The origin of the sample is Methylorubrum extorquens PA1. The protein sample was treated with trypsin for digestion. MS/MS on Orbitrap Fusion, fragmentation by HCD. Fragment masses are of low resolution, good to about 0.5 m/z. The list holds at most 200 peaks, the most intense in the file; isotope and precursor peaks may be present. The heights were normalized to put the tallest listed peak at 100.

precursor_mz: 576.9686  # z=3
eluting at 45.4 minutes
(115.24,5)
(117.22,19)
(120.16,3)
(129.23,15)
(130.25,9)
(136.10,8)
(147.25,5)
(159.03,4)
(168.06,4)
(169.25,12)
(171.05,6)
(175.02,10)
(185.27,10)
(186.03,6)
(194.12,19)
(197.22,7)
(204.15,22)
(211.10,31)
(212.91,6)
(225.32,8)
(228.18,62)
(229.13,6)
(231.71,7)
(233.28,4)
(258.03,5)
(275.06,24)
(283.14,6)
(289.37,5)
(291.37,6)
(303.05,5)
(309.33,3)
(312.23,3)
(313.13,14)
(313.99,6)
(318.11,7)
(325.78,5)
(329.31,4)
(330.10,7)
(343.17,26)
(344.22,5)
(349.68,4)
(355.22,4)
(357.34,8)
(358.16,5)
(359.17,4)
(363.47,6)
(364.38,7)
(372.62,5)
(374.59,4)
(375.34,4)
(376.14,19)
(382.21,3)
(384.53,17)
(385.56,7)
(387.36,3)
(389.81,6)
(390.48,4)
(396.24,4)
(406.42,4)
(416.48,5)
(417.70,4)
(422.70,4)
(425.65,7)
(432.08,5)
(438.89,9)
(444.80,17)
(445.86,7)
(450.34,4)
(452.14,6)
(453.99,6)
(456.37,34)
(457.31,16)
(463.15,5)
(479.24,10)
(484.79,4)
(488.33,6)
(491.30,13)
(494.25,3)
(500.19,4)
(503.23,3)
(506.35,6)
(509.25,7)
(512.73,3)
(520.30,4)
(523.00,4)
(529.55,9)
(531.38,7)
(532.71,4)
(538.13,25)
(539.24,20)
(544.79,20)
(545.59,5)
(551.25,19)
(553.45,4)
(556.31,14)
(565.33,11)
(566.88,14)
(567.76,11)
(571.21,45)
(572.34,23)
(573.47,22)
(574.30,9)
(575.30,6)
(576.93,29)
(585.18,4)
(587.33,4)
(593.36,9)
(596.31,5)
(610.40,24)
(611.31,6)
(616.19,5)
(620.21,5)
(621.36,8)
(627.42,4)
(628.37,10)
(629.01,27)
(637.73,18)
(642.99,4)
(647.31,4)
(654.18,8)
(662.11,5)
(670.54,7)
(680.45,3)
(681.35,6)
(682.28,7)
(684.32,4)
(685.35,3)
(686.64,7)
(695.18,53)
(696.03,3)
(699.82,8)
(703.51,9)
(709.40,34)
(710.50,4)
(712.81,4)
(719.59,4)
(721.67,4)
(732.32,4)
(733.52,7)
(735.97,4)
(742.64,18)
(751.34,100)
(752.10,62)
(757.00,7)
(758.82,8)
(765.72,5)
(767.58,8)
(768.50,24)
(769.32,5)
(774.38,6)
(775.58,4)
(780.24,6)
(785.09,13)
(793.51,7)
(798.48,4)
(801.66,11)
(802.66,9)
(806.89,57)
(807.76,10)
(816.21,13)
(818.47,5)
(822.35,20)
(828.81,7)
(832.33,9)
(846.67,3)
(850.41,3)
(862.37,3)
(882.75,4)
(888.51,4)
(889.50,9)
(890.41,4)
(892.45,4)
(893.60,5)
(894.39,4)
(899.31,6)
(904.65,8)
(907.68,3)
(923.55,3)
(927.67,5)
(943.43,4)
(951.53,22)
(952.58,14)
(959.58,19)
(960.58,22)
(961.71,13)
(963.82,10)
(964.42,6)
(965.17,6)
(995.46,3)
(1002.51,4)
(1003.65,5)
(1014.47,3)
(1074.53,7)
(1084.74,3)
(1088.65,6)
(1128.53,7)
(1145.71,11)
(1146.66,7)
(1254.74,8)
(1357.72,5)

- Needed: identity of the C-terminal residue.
  Lysine, written K.

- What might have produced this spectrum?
  VQLDQGHEIVAYTAGK
P(correct): 99%

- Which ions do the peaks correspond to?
  - 136.10: Imm-Y
- 204.15: y2
- 211.10: b2-NH3
- 228.18: b2
- 275.06: y3
- 376.14: y4
- 456.37: b4
- 544.79: y10++
- 556.31: a5
- 571.21: precursor-H2O+++
- 593.36: y6-NH3
- 610.40: y6
- 611.31: y6 isotope
- 637.73: y12++
- 695.18: y13++
- 709.40: y7
- 710.50: y7 isotope
- 751.34: y14++
- 822.35: y8
- 951.53: y9
- 952.58: y9 isotope
- 1088.65: y10
- 1145.71: y11
- 1146.66: y11 isotope

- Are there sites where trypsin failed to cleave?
  There are none.

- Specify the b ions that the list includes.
  b2 and b4.

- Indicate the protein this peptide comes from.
  Translation initiation factor IF-1 (infA, A0A1S1P2X5), residues 24 to 39.

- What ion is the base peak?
  The signal at m/z 751.34 corresponds to y14++, namely the last 14 residues (LDQGHEIVAYTAGK), charge 2+.